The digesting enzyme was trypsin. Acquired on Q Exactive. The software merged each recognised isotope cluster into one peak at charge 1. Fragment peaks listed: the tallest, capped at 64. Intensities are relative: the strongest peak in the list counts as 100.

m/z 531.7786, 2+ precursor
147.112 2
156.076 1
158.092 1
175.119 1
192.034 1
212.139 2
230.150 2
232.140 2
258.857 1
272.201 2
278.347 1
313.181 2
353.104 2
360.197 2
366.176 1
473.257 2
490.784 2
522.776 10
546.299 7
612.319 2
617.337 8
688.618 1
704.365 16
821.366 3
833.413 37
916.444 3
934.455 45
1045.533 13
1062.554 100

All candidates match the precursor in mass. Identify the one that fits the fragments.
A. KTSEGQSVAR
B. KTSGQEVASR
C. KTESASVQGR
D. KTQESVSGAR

Option C: KTESASVQGR.

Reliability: 99%
Fragment assignments: y1 = 175.119, y2 = 232.140, y3 = 360.197, y5 = 546.299, y6 = 617.337, y7 = 704.365, y8 = 833.413, y9 = 934.455, b2 = 230.150, y1-NH3 = 158.092, y9-H2O = 916.444, b2-H2O = 212.139, precursor-H2O 2+ = 522.776, precursor = 1062.554